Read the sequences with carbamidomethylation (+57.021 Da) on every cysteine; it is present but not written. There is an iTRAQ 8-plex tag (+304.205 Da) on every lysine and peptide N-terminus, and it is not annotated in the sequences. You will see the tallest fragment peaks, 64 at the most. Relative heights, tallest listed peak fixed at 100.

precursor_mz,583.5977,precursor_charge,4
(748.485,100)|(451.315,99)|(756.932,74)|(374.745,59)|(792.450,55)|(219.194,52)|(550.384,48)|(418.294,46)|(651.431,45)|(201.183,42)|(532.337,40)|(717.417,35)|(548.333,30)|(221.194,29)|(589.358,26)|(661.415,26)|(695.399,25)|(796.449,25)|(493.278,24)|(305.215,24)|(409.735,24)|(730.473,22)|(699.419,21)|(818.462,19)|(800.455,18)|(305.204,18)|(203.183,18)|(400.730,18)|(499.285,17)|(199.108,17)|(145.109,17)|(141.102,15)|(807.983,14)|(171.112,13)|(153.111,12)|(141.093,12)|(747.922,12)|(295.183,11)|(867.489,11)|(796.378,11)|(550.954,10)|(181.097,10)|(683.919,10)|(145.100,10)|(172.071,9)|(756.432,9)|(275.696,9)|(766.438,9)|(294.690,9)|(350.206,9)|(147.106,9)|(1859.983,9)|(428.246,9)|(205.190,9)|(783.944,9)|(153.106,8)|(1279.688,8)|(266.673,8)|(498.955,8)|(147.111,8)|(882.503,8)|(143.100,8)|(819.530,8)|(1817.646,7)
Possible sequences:
1. LNGQTFKDAPTVK (high)
Explained intensity: 64% | Bonds covered: 12 of 12 | Observed mass: 2330.362 Da | Residues whose order the peaks leave open: none
Peaks accounted for: 451.315 is y1, 550.384 is y2, 275.696 is y2^2+, 651.431 is y3, 748.485 is y4, 374.745 is y4^2+, 683.919 is y7^2+, 807.983 is y9^2+, 418.294 is b1, 532.337 is b2, 589.358 is b3, 717.417 is b4, 818.462 is b5, 699.419 is b7^2+, 756.932 is b8^2+, 792.450 is b9^2+, 730.473 is y4-18, 800.455 is b5-18, 747.922 is b8-18^2+, 783.944 is b9-17^2+, 171.112 is int(PT-28), 172.071 is int(NG), 181.097 is int(PT-18), 199.108 is int(PT), 548.333 is int(KD), 695.399 is int(FKD), 766.438 is int(FKDA), 796.449 is int(TFKD), 305.215 is cleaved tag

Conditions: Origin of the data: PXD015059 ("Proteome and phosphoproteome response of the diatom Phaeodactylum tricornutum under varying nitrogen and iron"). The sample was sourced from Phaeodactylum tricornutum. Recorded for this sample: material: cells; fraction: fraction 2. The instrument in this experiment was LTQ Orbitrap Velos.